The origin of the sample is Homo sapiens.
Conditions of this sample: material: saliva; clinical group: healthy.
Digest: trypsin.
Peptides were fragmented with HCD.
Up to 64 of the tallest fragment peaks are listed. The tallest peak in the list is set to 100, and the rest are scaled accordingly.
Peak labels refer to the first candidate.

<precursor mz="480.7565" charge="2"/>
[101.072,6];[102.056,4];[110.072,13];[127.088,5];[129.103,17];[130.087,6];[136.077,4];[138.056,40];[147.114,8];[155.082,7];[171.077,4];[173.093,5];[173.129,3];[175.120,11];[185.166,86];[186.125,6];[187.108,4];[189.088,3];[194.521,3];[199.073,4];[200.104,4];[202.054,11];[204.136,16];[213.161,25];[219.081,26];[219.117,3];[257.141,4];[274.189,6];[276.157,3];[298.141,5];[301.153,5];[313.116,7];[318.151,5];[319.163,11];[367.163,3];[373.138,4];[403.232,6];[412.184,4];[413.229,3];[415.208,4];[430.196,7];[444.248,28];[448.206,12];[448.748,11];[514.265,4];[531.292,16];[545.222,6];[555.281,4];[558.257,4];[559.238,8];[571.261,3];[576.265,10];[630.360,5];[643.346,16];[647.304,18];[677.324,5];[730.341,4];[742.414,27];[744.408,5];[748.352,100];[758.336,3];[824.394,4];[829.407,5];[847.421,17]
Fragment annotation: 147.114: y1; 204.136: y2; 319.163: y3; 448.206: y4; 576.265: y5; 647.304: y6; 748.352: y7; 847.421: y8; 213.161: b2; 129.103: y1-H2O; 130.087: y1-NH3; 186.125: y2-H2O; 187.108: y2-NH3; 301.153: y3-H2O; 430.196: y4-H2O; 558.257: y5-H2O; 559.238: y5-NH3; 730.341: y7-H2O; 829.407: y8-H2O; 415.208: y8-H2O^2; 185.166: a2; 155.082: internal-TA-H2O; 173.093: internal-TA; 200.104: internal-AQ; 373.138: internal-QEN[Deamidated]; 101.072: imm(Q); 102.056: imm(E)
Proposed sequence: IVTAQEN[Deamidated]GK [firm]
Modified residues: deamidation on N7
Formula: C40H69N11O16
Share of listed intensity explained: 56%
Backbone bonds with an ion: 8 of 8
Taxon: Homo sapiens
Precursor neutral mass: 959.498 Da
Order not fixed by the main ion series: none